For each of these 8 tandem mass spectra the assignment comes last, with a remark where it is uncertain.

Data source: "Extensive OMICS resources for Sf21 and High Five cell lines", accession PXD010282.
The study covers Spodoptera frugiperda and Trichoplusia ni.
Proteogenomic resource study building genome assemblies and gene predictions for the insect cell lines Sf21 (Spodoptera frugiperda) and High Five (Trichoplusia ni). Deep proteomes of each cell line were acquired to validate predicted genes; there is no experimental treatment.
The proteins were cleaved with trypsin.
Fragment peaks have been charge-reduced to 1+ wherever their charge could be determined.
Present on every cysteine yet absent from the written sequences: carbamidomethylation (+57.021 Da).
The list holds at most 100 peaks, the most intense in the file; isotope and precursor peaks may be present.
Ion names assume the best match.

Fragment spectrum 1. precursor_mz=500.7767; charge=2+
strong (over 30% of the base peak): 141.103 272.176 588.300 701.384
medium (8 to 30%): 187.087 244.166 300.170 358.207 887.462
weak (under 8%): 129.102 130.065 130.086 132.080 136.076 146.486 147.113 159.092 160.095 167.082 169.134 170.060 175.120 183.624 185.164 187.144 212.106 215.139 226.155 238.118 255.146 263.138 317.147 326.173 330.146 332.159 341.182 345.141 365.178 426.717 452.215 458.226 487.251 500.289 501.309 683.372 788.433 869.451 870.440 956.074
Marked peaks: 147.113 -> y1, 244.166 -> y2, 358.207 -> y3, 487.251 -> y4, 588.300 -> y5, 701.384 -> y6, 887.462 -> y7, 300.170 -> b2, 129.102 -> y1-H2O, 130.086 -> y1-NH3, 226.155 -> y2-H2O, 341.182 -> y3-NH3, 683.372 -> y6-H2O, 869.451 -> y7-H2O, 870.440 -> y7-NH3, 272.176 -> a2, 187.144 -> int. LT-CO, 215.139 -> int. LT, 345.141 -> int. TEN, 458.226 -> int. LTEN, 159.092 -> immonium W, 160.095 -> immonium W+i
Likeliest peptide: LWLTENPK
Conf.: 0.99
PTMs: none
Chemical formula: C47H73N11O13

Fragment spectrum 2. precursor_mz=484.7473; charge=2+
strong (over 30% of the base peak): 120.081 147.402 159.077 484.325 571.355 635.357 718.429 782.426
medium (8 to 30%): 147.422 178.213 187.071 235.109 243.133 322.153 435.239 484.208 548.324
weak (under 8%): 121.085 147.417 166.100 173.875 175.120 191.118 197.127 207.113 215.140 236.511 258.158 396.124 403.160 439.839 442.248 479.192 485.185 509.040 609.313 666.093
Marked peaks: 175.120 -> y1, 322.153 -> y2, 435.239 -> y3, 548.324 -> y4, 635.357 -> y5, 782.426 -> y6, 187.071 -> b2, 258.158 -> y2-CH4SO, 484.325 -> y4-CH4SO, 571.355 -> y5-CH4SO, 718.429 -> y6-CH4SO, 403.160 -> b4-H2O, 159.077 -> a2, 207.113 -> int. FS-CO, 235.109 -> int. FS, 120.081 -> immonium F, 121.085 -> immonium F+i
Likeliest peptide: DAFSLLM(ox)R
Conf.: 0.99
PTMs: oxidation on M7
Chemical formula: C42H69N11O13S

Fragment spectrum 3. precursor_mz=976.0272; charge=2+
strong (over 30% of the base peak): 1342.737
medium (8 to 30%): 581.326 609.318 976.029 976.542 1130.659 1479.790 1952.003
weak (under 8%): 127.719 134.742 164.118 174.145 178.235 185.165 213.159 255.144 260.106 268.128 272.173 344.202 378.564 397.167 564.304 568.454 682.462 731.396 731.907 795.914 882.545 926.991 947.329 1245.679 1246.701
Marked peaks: 272.173 -> y2, 682.462 -> y6, 882.545 -> y8, 1130.659 -> y10, 1245.679 -> y11, 1342.737 -> y12, 1479.790 -> y13, 213.159 -> b2, 344.202 -> b3, 609.318 -> b5, 255.144 -> y2-NH3, 731.396 -> y13-H2O^2, 795.914 -> y14-NH3^2, 185.165 -> a2, 581.326 -> a5, 976.029 -> p^2, 260.106 -> int. MQ, 397.167 -> int. MQH
Likeliest peptide: VLMQHPDTFAEILAIPR
Conf.: 0.99
PTMs: none
Chemical formula: C89H143N23O24S

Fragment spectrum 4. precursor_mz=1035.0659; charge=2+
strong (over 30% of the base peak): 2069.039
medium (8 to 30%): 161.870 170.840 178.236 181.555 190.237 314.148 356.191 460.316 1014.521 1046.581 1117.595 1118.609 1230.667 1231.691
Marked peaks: 460.316 -> y4, 1046.581 -> y9, 1117.595 -> y10, 356.191 -> b3, 314.148 -> int. NQA
Likeliest peptide: LNQAAQNVIATNEEITVLK
Conf.: 0.60
Close rivals: anything else, probability 0.40

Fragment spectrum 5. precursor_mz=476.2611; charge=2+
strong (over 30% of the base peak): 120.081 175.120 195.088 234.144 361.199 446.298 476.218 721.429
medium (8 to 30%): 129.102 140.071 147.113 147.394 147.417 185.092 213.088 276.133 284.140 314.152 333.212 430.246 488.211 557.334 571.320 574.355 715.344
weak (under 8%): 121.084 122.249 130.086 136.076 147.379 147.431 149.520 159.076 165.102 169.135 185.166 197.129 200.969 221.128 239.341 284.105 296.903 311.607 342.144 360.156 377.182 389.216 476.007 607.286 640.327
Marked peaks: 147.113 -> y1, 234.144 -> y2, 333.212 -> y3, 446.298 -> y4, 574.355 -> y5, 721.429 -> y6, 129.102 -> y1-H2O, 130.086 -> y1-NH3, 557.334 -> y5-NH3, 213.088 -> b2-H2O, 360.156 -> b3-H2O, 488.211 -> b4-H2O, 377.182 -> int. TFQ, 389.216 -> int. FQL, 120.081 -> immonium F, 121.084 -> immonium F+i
Likeliest peptide: ETFQLVSK
Conf.: 0.99
PTMs: none
Chemical formula: C43H70N10O14

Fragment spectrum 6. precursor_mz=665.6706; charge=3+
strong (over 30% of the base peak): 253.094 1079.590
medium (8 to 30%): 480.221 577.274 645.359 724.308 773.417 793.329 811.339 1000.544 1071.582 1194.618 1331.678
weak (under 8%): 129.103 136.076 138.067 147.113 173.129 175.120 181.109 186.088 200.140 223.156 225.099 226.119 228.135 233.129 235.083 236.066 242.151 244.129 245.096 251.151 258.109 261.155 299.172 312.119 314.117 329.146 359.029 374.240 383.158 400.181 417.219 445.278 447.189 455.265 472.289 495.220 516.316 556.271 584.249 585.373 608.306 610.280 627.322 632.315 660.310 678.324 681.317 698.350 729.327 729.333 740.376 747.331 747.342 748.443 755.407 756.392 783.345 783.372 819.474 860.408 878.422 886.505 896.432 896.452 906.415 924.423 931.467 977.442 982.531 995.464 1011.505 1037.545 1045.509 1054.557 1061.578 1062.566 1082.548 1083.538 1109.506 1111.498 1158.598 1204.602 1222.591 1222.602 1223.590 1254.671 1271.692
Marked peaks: 147.113 -> y1, 261.155 -> y2, 374.240 -> y3, 445.278 -> y4, 516.316 -> y5, 645.359 -> y6, 773.417 -> y7, 886.505 -> y8, 1000.544 -> y9, 1071.582 -> y10, 1271.692 -> y12, 251.151 -> b2, 480.221 -> b4, 577.274 -> b5, 724.308 -> b6, 811.339 -> b7, 924.423 -> b8, 995.464 -> b9, 1109.506 -> b10, 1222.591 -> b11, 129.103 -> y1-H2O, 244.129 -> y2-NH3, 755.407 -> y7-H2O, 756.392 -> y7-NH3, 982.531 -> y9-H2O, 1054.557 -> y10-NH3, 1254.671 -> y12-NH3, 660.310 -> b6-CH4SO, 747.342 -> b7-CH4SO, 793.329 -> b7-H2O, 906.415 -> b8-H2O, 931.467 -> b9-CH4SO, 1045.509 -> b10-CH4SO, 1158.598 -> b11-CH4SO, 223.156 -> a2, 783.345 -> a7, 896.432 -> a8, 186.088 -> int. AN, 200.140 -> int. IN-CO, 228.135 -> int. IN, 242.151 -> int. LQ, 245.096 -> int. PM(ox), 258.109 -> int. QE, 299.172 -> int. IAN, 329.146 -> int. QEA, 400.181 -> int. QEAA, 1223.590 -> b11+i
Likeliest peptide: HINDPM(ox)SIANLQEAALNK
Conf.: 0.99
PTMs: oxidation on M6
Chemical formula: C84H139N25O29S

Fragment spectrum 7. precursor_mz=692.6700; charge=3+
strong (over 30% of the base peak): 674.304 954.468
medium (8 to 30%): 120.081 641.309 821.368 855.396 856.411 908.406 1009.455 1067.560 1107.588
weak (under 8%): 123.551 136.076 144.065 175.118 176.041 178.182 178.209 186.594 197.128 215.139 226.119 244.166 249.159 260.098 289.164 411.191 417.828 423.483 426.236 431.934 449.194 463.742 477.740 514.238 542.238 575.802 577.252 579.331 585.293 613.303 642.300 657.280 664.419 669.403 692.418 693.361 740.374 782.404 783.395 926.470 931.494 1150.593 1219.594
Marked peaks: 175.118 -> y1, 289.164 -> y2, 449.194 -> y3, 577.252 -> y4, 674.304 -> y5, 821.368 -> y6, 411.191 -> y6^2, 908.406 -> y7, 1009.455 -> y8, 542.238 -> b5, 641.309 -> b6, 740.374 -> b7, 855.396 -> b8, 954.468 -> b9, 477.740 -> b9^2, 1067.560 -> b10, 657.280 -> y5-NH3, 1150.593 -> b11-H2O, 575.802 -> b11-H2O^2, 514.238 -> a5, 926.470 -> a9, 197.128 -> int. LT-H2O, 215.139 -> int. LT, 226.119 -> int. PQ, 120.081 -> immonium F
Likeliest peptide: FGAEHVVDVLTSFPQCNR
Conf.: 0.99
PTMs: only the fixed ones
Chemical formula: C91H138N26O28S

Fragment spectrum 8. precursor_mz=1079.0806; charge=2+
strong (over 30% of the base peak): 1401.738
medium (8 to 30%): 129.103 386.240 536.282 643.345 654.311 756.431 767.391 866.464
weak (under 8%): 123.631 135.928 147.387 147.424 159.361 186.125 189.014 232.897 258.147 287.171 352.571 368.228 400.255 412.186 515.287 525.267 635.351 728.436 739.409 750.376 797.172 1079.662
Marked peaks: 536.282 -> y4, 635.351 -> y5, 1401.738 -> y12, 287.171 -> b3, 386.240 -> b4, 515.287 -> b5, 643.345 -> b6, 756.431 -> b7, 129.103 -> y1-H2O, 258.147 -> y2-NH3, 368.228 -> b4-H2O, 728.436 -> a7, 186.125 -> int. GK, 412.186 -> int. PANE, 525.267 -> int. PANEI, 654.311 -> int. PANEIE
Likeliest peptide: TGKVEQIPANEIELVNFQK
Conf.: 0.90
PTMs: none
Chemical formula: C96H157N25O31